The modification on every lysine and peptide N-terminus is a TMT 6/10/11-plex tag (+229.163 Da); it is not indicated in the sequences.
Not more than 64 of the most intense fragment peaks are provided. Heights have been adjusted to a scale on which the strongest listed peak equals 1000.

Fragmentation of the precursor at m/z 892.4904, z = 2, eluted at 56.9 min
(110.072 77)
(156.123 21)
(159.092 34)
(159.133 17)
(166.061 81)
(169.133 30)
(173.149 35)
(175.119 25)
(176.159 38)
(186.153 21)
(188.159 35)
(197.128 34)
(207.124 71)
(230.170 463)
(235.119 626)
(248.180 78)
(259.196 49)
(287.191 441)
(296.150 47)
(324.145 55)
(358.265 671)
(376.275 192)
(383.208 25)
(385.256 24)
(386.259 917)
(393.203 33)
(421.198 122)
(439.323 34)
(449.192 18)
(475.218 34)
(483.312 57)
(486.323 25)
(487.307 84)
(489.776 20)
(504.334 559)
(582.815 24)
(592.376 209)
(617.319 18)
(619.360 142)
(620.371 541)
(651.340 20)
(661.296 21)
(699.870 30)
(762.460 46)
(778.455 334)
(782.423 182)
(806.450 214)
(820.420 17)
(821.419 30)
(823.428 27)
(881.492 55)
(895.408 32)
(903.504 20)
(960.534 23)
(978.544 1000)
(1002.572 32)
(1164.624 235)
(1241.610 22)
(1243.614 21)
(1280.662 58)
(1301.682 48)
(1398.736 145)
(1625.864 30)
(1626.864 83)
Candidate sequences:
* GVPHWPVYDQK	0.99
Modifications: only the fixed ones
Precursor mass error: -9.0 ppm
Intensity explained: 91%
Bond coverage: 10 of 10
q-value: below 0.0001
Taxon: Equus caballus
Stretches of unproven order: none
Fragment matches: 376.275 = y1 +K, 504.334 = y2 +Q, 619.360 = y3 +D, 782.423 = y4 +Y, 881.492 = y5 +V, 978.544 = y6 +P, 489.776 = y6^2, 1164.624 = y7 +W, 582.815 = y7^2, 1301.682 = y8 +H, 651.340 = y8^2, 1398.736 = y9 +P, 699.870 = y9^2, 287.191 = b1 +G, 386.259 = b2 +V, 483.312 = b3 +P, 620.371 = b4 +H, 806.450 = b5 +W, 903.504 = b6 +P, 1002.572 = b7 +V, 1280.662 = b9 +YD, 486.323 = y2-18, 487.307 = y2-17, 960.534 = y6-18, 259.196 = a1, 358.265 = a2, 592.376 = a4, 778.455 = a5, 169.133 = internal VP-28, 197.128 = internal VP, 207.124 = internal PH-28, 235.119 = internal PH, 296.150 = internal HW-28, 324.145 = internal HW, 383.208 = internal WPV, 421.198 = internal PHW, 475.218 = internal PVYD, 617.319 = internal PHWPV, 110.072 = imm(H), 159.092 = imm(W), 230.170 = whole tag

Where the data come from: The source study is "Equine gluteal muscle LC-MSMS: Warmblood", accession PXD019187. The sample is from Equus caballus. Recorded for this sample: strain: Warmblood; material: gluteus medius muscle; mixed groups: myofibrillar myopathy and control horses in one TMT10 set; extract: RIPA buffer protein extract, tryptic peptides. Protein cleavage by trypsin. Instrument = Q Exactive HF.